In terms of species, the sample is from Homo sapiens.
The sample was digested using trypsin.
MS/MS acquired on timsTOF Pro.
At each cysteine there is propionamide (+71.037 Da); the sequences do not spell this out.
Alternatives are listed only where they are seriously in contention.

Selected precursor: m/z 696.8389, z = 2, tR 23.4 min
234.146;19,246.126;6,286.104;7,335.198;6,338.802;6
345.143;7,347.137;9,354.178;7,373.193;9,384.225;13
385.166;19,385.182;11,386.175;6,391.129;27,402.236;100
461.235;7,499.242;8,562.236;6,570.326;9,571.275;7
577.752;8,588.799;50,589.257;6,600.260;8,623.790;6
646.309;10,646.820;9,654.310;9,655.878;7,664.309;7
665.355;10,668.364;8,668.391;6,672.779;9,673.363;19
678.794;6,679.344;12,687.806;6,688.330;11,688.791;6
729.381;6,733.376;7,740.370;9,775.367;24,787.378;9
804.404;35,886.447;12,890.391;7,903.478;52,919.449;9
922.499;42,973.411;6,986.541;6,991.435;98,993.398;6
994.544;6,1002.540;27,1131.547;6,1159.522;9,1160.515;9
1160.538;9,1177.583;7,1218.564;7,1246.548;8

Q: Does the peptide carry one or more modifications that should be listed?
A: Modifications to report: none.

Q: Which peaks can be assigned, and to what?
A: 234.146 = y2, 402.236 = y4, 673.363 = y6, 804.404 = y7, 903.478 = y8, 1002.540 = y9, 588.799 = y10++, 646.309 = y11++, 391.129 = b3, 589.257 = b5, 991.435 = b8, 1159.522 = b10, 1246.548 = b11, 623.790 = b11++, 384.225 = y4-H2O, 787.378 = y7-NH3, 886.447 = y8-NH3, 973.411 = b8-H2O, 1218.564 = a11, 688.330 = precursor-NH3++, 373.193 = int. CVV

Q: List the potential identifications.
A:
1) TDCVVMRDPASK: 99%